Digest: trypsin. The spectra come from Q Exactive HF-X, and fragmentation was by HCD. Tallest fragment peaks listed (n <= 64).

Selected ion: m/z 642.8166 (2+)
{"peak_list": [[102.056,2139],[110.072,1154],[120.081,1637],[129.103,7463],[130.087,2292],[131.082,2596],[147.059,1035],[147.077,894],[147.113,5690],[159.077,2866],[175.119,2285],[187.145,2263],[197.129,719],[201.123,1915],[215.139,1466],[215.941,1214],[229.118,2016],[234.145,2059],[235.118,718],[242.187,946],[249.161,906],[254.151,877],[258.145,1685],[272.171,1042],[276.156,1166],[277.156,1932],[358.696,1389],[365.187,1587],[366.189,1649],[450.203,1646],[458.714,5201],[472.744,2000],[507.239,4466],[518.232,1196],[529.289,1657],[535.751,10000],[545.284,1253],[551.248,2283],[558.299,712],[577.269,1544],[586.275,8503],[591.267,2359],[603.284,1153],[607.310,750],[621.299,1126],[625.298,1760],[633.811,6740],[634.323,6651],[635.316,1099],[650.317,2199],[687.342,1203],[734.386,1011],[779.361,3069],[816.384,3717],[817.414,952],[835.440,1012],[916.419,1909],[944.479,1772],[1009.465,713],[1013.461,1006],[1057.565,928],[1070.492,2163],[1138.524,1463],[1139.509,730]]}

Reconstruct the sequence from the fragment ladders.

The precursor, m/z 642.8166 with charge state 2+, has neutral mass 1283.619 Da.

y fragments, read from the C-terminus, starting with one water and one proton (19.018):
y1 147.113: +128.095 = K
y2 276.156: +129.043 = E
y? 450.203: +174.047 = a gap consistent with S + S
y? 551.248: +101.045 = T
y? 650.317: +99.069 = V
y? 779.361: +129.044 = E
y? 916.419: +137.058 = H
y? 1070.492: +154.073 = a gap (could be G + P, in either order)
From the last y ion up to MH+: 214.13 = a gap (could be L/I + T, in either order)

The b series is read from the N-terminus and starts from a proton (1.007):
b2 215.139: +214.132 = a gap (could be L/I + T, in either order)
b? 635.316: +420.177 = an unassigned stretch
b? 734.386: +99.070 = V
b? 835.440: +101.054 = T
b? 1138.524: +303.084 = an unassigned stretch
MH+ minus water minus the last b ion: 128.09 = K

Reading, N- to C-terminus: (214.132 Da)(154.073 Da)HEVT(174.047 Da)EK (unresolved stretches are given as masses).

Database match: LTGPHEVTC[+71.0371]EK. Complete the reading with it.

LT accounts for the 214.132 gap (calc. 214.132).
GP accounts for the 154.073 gap (calc. 154.074).
C[+71.0371] accounts for the 174.047 gap (calc. 174.046).
The peptide's calculated mass is 1283.618 Da.

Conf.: good, 90%
Ions assigned: {"147.113": "y_1", "276.156": "y_2", "450.203": "y_3", "551.248": "y_4", "650.317": "y_5", "779.361": "y_6", "916.419": "y_7", "458.714": "y_7^2", "507.239": "y_8^2", "1070.492": "y_9", "535.751": "y_9^2", "586.275": "y_10^2", "215.139": "b_2", "635.316": "b_6", "734.386": "b_7", "835.440": "b_8", "1138.524": "b_10", "129.103": "y_1-H2O", "130.087": "y_1-NH3", "258.145": "y_2-H2O", "577.269": "y_10-H2O^2", "197.129": "b_2-H2O", "254.151": "b_3-H2O", "817.414": "b_8-H2O", "187.145": "a_2", "633.811": "precursor-H2O^2", "131.082": "internal TG-CO", "159.077": "internal TG", "201.123": "internal VT", "229.118": "internal EV", "235.118": "internal PH", "102.056": "imm. E", "110.072": "imm. H"}